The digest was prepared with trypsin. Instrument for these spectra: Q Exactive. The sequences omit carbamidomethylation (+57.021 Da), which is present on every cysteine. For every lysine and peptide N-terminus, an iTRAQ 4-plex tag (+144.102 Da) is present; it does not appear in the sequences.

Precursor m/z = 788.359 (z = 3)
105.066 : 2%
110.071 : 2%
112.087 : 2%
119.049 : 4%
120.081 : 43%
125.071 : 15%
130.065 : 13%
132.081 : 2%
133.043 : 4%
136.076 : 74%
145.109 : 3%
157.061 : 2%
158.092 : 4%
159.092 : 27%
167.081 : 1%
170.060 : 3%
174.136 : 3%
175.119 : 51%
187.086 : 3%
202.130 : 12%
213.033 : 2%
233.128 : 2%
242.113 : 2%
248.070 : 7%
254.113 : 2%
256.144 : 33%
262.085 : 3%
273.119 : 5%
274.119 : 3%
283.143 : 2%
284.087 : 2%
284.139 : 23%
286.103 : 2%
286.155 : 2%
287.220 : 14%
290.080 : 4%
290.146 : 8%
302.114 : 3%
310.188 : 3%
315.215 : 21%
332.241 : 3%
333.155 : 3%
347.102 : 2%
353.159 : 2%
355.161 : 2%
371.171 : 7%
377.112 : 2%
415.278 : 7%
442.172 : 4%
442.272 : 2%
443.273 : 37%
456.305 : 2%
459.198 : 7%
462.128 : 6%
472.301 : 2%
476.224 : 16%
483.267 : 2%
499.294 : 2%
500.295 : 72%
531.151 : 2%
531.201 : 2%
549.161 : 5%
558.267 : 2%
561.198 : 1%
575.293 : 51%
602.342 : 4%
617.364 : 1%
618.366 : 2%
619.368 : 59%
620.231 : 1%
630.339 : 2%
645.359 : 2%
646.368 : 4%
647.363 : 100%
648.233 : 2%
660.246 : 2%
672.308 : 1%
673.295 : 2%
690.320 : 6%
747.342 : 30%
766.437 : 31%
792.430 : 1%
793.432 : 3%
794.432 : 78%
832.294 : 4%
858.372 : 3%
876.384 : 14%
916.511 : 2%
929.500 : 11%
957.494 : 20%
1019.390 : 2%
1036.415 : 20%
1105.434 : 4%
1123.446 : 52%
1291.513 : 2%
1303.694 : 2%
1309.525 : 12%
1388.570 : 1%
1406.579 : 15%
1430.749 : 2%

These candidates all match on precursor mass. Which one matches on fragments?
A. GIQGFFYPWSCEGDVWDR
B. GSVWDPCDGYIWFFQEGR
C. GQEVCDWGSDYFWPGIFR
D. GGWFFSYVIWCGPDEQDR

Answer: A, GIQGFFYPWSCEGDVWDR.

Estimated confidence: high
Assigned peaks: {"112.087": "Imm-R-NH3", "120.081": "Imm-F", "133.043": "Imm-C(cam)", "136.076": "Imm-Y", "145.109": "tag ion", "158.092": "y1-NH3", "159.092": "Imm-W", "174.136": "a1", "175.119": "y1", "202.130": "b1", "248.070": "internal-SC", "256.144": "internal-PW-CO", "262.085": "internal-CE-CO", "273.119": "y2-NH3", "274.119": "internal-WS", "284.139": "internal-PW", "286.155": "internal-VW", "287.220": "a2", "290.080": "internal-CE", "290.146": "y2", "302.114": "internal-WD", "315.215": "b2", "333.155": "internal-QGF", "347.102": "internal-CEG", "353.159": "internal-PWS-H2O", "371.171": "internal-PWS", "377.112": "internal-SCE", "415.278": "a3", "443.273": "b3", "459.198": "y3-NH3", "462.128": "internal-CEGD", "472.301": "a4", "476.224": "y3", "483.267": "b4-NH3", "500.295": "b4", "531.201": "internal-PWSC", "558.267": "y4-NH3", "575.293": "y4", "619.368": "a5", "630.339": "b5-NH3", "647.363": "b5", "660.246": "internal-PWSCE", "672.308": "y5-H2O", "673.295": "y5-NH3", "690.320": "y5", "747.342": "y6", "766.437": "a6", "794.432": "b6", "858.372": "y7-H2O", "876.384": "y7", "929.500": "a7", "957.494": "b7", "1019.390": "y8-NH3", "1036.415": "y8", "1105.434": "y9-H2O", "1123.446": "y9", "1291.513": "y10-H2O", "1309.525": "y10", "1388.570": "y11-H2O", "1406.579": "y11"}